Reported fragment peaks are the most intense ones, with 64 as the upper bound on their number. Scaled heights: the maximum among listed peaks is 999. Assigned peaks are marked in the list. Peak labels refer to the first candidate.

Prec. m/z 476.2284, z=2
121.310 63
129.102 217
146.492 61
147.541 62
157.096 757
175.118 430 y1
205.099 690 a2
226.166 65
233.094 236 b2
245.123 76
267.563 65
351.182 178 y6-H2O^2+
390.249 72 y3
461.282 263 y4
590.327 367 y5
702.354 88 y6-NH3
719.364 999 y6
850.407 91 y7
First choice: TMEEASKR
Estimated confidence: near certain, 99%
Other possibilities: n/a
Molecular formula: C37H66N12O15S
Calculated mass: 950.4491 Da
Precursor error: -7.2 ppm
Intensity explained: 71%
Cleavages seen: 6 of 7
Protein match: Glycylpeptide N-tetradecanoyltransferase 1 (NMT1, P30419)
Position in protein: 108-115
Organism: Homo sapiens
Measured neutral mass: 950.442 Da
Residues whose order the peaks leave open: S6-K7

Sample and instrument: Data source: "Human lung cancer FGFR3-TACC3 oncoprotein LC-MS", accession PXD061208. This sample is of Homo sapiens origin. Conditions of this sample: strain: A549; material: cell lysate immunoprecipitate; extract: anti-FLAG immunoprecipitation. Peptides were produced with trypsin as the protease. These are HCD spectra acquired on Orbitrap Exploris 480.